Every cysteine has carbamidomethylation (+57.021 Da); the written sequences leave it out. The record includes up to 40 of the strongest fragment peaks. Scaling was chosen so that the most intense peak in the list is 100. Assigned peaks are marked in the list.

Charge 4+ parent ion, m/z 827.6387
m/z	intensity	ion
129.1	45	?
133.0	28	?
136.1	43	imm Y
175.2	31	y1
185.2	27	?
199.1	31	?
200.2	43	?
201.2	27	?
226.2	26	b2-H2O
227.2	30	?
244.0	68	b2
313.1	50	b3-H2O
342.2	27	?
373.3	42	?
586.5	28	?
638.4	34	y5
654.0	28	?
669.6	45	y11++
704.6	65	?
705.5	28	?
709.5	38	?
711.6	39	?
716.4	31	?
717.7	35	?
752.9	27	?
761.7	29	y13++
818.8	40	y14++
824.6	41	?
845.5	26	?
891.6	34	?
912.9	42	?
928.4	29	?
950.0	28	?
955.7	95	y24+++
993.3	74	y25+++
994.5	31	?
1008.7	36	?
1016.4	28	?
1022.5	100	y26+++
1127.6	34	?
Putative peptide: DQSIEDM(ox)ADKNYMNDIATNKENLHNIVR
Conf.: 0.65
Other contenders: DQSIEDMADKNYM(ox)NDIATNKENLHNIVR (0.25)
The fragments leave the site open.
Protein: Flagellar P-ring protein (flgI, P57426)
Observed mass: 3306.526 Da

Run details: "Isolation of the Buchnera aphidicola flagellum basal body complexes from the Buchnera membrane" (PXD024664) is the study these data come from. The sample analysed here came from Buchnera aphidicola str. APS (Acyrthosiphon pisum). Buchnera cells isolated from pea aphids, lysed (lysozyme, EDTA, Triton, DNase), pH 10, 5000g spins, 30,000g pellet in TET buffer; SDS-PAGE bands excised; C18 nanoLC-MS/MS on Orbitrap Fusion, HCD; SEQUEST/Proteome Discoverer. Sample details: strain: APS (symbiont of Acyrthosiphon pisum); material: Buchnera cells isolated from pea aphids; host: Acyrthosiphon pisum line LSR1, 4th instar. Peptides were generated by digestion with trypsin. Instrument for these spectra: Orbitrap Fusion. Expect fragment mass errors of up to 0.5 m/z.